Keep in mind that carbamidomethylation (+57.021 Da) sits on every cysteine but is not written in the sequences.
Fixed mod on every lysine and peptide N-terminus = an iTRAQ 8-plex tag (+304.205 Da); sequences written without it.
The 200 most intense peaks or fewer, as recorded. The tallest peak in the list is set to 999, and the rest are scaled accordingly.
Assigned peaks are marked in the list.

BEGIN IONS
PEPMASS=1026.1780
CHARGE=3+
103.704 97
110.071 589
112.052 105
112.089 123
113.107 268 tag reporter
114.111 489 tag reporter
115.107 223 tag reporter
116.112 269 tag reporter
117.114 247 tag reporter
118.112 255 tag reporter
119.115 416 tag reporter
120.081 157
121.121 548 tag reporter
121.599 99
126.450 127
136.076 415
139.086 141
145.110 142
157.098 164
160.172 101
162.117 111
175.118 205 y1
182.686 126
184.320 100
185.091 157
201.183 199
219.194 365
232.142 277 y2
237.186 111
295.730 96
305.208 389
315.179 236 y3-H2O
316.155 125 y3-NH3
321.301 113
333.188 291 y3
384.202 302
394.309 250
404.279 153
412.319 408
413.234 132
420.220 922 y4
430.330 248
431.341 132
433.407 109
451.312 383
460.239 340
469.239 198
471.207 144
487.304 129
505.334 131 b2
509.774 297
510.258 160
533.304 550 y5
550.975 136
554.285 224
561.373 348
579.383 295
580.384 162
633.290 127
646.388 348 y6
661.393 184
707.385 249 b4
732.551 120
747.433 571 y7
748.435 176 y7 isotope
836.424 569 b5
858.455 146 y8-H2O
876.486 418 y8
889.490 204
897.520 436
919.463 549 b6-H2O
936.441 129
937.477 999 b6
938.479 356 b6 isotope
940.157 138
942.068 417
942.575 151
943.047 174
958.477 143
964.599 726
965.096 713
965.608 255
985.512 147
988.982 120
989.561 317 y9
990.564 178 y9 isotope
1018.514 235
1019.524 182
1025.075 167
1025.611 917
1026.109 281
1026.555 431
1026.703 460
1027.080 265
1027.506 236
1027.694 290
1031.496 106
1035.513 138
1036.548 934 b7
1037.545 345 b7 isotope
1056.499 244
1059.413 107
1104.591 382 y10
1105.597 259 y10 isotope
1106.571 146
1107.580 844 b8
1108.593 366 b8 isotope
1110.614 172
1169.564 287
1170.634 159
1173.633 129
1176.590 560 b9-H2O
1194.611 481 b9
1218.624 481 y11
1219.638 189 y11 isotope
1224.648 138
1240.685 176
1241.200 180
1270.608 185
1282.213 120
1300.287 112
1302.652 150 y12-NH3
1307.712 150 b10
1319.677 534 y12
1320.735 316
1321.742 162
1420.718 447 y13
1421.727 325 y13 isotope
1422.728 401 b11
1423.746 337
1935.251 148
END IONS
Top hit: SLSDETVASLDSM[Oxidation]TTNDLETLLSTGR
Chance of being right: 0.99
Mass error: +1.6 ppm | Bond coverage: 22 of 25 | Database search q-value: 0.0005 | Source protein: Uncharacterized protein (PTTT1_LOCUS15921, A0A8J9S3Y7) | Protein positions: 299-324 | Precursor neutral mass: 3075.512 Da | Order not fixed by the main ion series: S1-L2, S3-D4, S12-M13

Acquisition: Derived from Phaeodactylum tricornutum. Sample conditions: material: cells. Enzyme: trypsin. Analysis was carried out on LTQ Orbitrap Velos.